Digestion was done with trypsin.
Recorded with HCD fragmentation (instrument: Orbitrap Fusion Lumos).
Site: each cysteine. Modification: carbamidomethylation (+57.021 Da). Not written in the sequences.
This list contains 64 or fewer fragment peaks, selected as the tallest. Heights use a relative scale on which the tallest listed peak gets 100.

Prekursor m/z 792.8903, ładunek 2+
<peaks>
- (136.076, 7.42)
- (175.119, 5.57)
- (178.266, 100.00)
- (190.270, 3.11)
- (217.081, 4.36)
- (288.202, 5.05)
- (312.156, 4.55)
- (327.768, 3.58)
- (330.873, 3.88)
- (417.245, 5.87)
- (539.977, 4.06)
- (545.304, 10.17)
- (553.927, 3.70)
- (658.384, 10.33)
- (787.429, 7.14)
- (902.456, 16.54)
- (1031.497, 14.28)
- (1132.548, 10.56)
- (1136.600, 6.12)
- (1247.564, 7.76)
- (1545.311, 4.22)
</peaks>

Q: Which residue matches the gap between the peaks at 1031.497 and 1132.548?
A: Delta = 101.051; match: threonine (T) (residue mass 101.048).

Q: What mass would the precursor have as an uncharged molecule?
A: A neutral mass of 1583.766 Da follows from (m/z − 1.00728) × 2.

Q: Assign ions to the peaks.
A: y1 +R 175.119, y2 +L 288.202, y3 +E 417.245, y4 +Q 545.304, y5 +L 658.384, y6 +E 787.429, y7 +D 902.456, y8 +E 1031.497, y9 +T 1132.548, y10 +D 1247.564

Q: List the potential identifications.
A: {"[-17.0265]-QILDTEDELQELR": "99%"}

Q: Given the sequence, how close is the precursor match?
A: The theoretical m/z is 792.8912, which gives an error of -1.2 ppm.